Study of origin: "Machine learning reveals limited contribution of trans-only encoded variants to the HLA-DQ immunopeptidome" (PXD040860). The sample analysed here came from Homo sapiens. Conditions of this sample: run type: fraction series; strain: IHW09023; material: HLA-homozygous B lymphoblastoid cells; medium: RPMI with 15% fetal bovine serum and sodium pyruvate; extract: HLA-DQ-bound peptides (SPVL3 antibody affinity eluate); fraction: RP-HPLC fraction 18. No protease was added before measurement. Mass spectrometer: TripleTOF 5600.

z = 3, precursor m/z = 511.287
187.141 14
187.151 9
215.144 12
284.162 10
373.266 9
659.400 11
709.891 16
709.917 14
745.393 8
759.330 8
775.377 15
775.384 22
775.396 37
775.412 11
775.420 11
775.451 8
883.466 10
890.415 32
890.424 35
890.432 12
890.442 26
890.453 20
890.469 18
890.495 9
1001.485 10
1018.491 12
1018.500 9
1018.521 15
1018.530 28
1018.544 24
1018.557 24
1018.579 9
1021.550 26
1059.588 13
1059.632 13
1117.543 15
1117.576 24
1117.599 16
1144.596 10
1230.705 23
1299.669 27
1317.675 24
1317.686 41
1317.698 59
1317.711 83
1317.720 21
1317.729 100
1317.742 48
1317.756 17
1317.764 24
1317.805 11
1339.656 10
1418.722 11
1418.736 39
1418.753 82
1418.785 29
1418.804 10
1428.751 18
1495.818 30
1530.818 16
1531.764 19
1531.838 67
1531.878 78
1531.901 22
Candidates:
#1 ITSIVKDSSAARNGL, 99%
Mods: none; Elemental formula: C64H114N20O23; Cleavages seen: 7 of 14; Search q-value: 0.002; Neutral mass: 1530.839 Da
Explained peaks:
187.141 14 a2
187.151 9 ?
215.144 12 b2
284.162 10 b3-H2O
373.266 9 ?
659.400 11 ?
709.891 16 y14++
709.917 14 ?
745.393 8 ?
759.330 8 ?
775.377 15 ?
775.384 22 ?
775.396 37 ?
775.412 11 y8
775.420 11 ?
775.451 8 ?
883.466 10 ?
890.415 32 ?
890.424 35 ?
890.432 12 y9
890.442 26 ?
890.453 20 ?
890.469 18 ?
890.495 9 ?
1001.485 10 y10-NH3
1018.491 12 ?
1018.500 9 ?
1018.521 15 ?
1018.530 28 y10
1018.544 24 ?
1018.557 24 ?
1018.579 9 ?
1021.550 26 ?
1059.588 13 ?
1059.632 13 ?
1117.543 15 ?
1117.576 24 ?
1117.599 16 y11
1144.596 10 ?
1230.705 23 y12
1299.669 27 y13-H2O
1317.675 24 ?
1317.686 41 ?
1317.698 59 ?
1317.711 83 y13
1317.720 21 ?
1317.729 100 ?
1317.742 48 ?
1317.756 17 ?
1317.764 24 ?
1317.805 11 ?
1339.656 10 ?
1418.722 11 ?
1418.736 39 ?
1418.753 82 y14
1418.785 29 ?
1418.804 10 ?
1428.751 18 ?
1495.818 30 ?
1530.818 16 ?
1531.764 19 ?
1531.838 67 precursor
1531.878 78 ?
1531.901 22 ?